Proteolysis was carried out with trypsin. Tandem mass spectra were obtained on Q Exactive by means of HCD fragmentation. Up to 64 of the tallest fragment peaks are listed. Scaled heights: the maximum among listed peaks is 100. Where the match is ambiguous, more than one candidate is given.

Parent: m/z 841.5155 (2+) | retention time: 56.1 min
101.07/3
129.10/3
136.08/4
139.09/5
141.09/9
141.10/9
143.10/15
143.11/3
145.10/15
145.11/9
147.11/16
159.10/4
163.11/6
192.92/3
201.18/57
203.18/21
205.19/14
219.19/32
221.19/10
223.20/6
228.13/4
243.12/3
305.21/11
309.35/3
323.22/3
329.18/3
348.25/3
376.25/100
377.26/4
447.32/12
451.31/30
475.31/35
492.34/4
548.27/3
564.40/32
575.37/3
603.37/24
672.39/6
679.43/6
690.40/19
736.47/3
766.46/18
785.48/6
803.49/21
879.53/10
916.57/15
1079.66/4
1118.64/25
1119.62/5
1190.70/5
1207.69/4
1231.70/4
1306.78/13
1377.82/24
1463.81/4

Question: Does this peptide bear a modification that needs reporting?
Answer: Yes, the following: an iTRAQ 8-plex tag on the N-terminus and an iTRAQ 8-plex tag on K10.

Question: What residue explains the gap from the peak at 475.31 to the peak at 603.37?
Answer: Gap: 128.06 | Match: glutamine (Q) | Residue mass: 128.06

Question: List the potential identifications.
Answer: {"[iTRAQ8plex]-AVQSLISDLK[iTRAQ8plex]": "confident"}

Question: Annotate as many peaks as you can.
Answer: 451.31: y(1); 564.40: y(2); 679.43: y(3); 766.46: y(4); 879.53: y(5); 1079.66: y(7); 1207.69: y(8); 1306.78: y(9); 376.25: b(1); 475.31: b(2); 603.37: b(3); 690.40: b(4); 803.49: b(5); 916.57: b(6); 1118.64: b(8); 1231.70: b(9); 1190.70: y(8)-NH3; 672.39: b(4)-H2O; 785.48: b(5)-H2O; 348.25: a(1); 447.32: a(2); 575.37: a(3); 228.13: int(VQ); 101.07: Imm-Q; 305.21: tag ion

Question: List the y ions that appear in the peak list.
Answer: y1, y2, y3, y4, y5, y7, y8 and y9.